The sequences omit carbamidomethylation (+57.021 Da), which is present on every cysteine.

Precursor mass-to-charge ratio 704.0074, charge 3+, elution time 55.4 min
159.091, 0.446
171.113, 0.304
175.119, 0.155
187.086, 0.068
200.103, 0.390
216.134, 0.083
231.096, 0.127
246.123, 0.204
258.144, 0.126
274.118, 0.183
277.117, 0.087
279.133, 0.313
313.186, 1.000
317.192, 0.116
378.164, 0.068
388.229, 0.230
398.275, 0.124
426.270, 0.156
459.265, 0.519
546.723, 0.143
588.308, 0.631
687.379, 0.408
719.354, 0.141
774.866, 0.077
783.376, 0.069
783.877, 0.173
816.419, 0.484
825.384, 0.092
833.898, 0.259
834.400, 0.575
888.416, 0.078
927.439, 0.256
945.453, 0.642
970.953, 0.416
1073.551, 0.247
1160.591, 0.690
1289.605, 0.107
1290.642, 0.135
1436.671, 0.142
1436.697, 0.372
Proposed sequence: GLSWTEFESKEEVEAAAAR
Assignment confidence: 99%
Modifications: none
Formula: C92H140N24O33
Calculated monoisotopic mass: 2109.0015 Da
Mass error: -0.5 ppm
Share of listed intensity explained: 62%
Bonds covered: 15 of 18
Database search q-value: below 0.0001
Protein: Uncharacterized protein (SMACR_02808, A0A8S8ZZA8)
Residues: 106-124
Organism: Sordaria macrospora
Residues whose order the peaks leave open: G1-L2, F7-E8
Peak annotations: immonium W 159.091; b_2+ 171.113; y_1+ 175.119; int(SK) 216.134; int(TE) 231.096; int(SW-CO) 246.123; b_3+ 258.144; int(SW) 274.118; int(EF) 277.117; y_3+ 317.192; int(TEF) 378.164; y_4+ 388.229; y_5+ 459.265; y_6+ 588.308; y_7+ 687.379; y_14-NH3++ 774.866; y_14++ 783.376; y_8+ 816.419; y_15-NH3++ 825.384; y_15++ 833.898; b_16-H2O++ 888.416; y_9+ 945.453; y_10+ 1073.551; y_11+ 1160.591; y_13+ 1436.697

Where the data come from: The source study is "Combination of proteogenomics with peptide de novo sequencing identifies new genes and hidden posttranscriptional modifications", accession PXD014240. Sample species: Sordaria macrospora. Sample details: strain: R19027 (wild type); genotype: wild type; genome: PRJNA391581; material: mycelium; time: 7 days; medium: BMM liquid medium; method: trypsin digestion, pH 8. Enzyme used for proteolysis: trypsin.